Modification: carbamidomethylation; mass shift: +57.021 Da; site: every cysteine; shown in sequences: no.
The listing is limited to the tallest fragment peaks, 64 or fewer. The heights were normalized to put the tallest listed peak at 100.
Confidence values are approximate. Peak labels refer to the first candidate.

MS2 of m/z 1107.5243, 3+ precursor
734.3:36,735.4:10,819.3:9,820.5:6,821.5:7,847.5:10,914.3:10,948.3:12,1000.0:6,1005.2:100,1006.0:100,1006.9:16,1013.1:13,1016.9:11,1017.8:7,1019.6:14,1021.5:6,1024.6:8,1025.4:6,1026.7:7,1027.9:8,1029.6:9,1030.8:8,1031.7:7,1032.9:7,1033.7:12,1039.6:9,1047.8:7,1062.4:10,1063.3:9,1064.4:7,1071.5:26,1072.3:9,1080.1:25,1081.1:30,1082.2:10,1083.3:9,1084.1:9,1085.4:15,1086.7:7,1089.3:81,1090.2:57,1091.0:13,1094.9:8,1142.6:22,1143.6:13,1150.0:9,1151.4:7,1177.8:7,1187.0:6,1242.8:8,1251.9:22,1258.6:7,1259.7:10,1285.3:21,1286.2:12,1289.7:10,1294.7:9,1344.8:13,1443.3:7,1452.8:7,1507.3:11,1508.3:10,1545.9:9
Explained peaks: y(6) 734.3, y(6)+i 735.4, b(9) 819.3, y(7) 847.5, y(8) 948.3, y(18)(2+) 1016.9, y(9) 1019.6, b(11) 1029.6, b(12) 1142.6, b(12)+i 1143.6, b(22)(2+) 1151.4, b(23)(2+) 1187.0, y(22)-H2O(2+) 1242.8, y(22)(2+) 1251.9, b(13) 1289.7, b(26)(2+) 1344.8, b(14) 1452.8
Possible identities:
- GFPSAGSSQPLLFYDITCSGSEATLTQCLGR (90%)
Modified residues: only the fixed ones | Elemental formula: C143H222N38O49S2 | Monoisotopic mass: 3319.5489 Da | Precursor error: +0.6 ppm | Source protein: SRCR domain-containing protein (CHLRE_01g042300v5, A0A2K3E7I0) | Location: 1468-1498 | Organism: Chlamydomonas reinhardtii | Precursor neutral mass: 3319.551 Da

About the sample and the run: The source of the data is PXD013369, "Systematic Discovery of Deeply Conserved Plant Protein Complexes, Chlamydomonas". In terms of species, the sample is from Chlamydomonas reinhardtii. The protease used was trypsin. Fragment m/z values are accurate only to about 0.5.